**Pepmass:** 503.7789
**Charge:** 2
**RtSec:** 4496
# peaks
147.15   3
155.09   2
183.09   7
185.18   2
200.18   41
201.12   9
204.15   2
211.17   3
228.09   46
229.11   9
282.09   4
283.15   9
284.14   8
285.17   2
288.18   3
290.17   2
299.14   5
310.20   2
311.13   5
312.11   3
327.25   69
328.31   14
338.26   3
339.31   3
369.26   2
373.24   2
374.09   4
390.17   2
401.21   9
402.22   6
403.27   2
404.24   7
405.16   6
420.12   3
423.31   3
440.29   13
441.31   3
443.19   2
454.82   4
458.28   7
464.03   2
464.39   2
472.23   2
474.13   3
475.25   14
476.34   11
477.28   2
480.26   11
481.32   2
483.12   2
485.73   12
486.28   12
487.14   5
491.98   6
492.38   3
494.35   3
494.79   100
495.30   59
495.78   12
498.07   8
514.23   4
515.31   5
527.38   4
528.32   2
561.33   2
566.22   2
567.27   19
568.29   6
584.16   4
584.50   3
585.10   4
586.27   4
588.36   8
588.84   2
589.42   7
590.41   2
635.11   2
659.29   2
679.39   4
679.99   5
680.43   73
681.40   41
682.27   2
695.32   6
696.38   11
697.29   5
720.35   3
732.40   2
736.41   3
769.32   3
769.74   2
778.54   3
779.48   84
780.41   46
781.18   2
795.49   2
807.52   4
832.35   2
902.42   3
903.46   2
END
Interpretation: NLVLSGFEK
Confidence: firm
Other contenders: nothing close
Calculated mass: 1005.5495 Da
Error: -6.2 ppm
Matched intensity: 58%
Bond coverage: 6 of 8
Taxon: Prymnesium parvum
Observed mass: 1005.543 Da
Ions assigned: 147.15 (y_1), 200.18 (a_2), 211.17 (b_2-NH3), 228.09 (b_2), 299.14 (a_3), 310.20 (b_3-NH3), 327.25 (b_3), 440.29 (b_4), 441.31 (b_4 isotope), 480.26 (y_4), 481.32 (y_4 isotope), 494.79 (parent-H2O 2+), 527.38 (b_5), 528.32 (b_5 isotope), 567.27 (y_5), 568.29 (y_5 isotope), 584.50 (b_6), 680.43 (y_6), 681.40 (y_6 isotope), 779.48 (y_7), 780.41 (y_7 isotope)

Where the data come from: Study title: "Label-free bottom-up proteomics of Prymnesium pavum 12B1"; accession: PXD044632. Taxonomy: Prymnesium parvum. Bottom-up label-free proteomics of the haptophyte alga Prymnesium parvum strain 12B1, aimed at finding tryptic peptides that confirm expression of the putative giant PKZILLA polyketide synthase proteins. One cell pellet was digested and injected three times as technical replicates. Experimental condition: strain: 12B1; material: lyophilized cell pellet; extract: tryptic peptides (urea/SDS lysate). Peptides were produced with trypsin as the protease. Fragment spectra were generated by CID and measured on Orbitrap Fusion. Fragment tolerance: 0.5 m/z.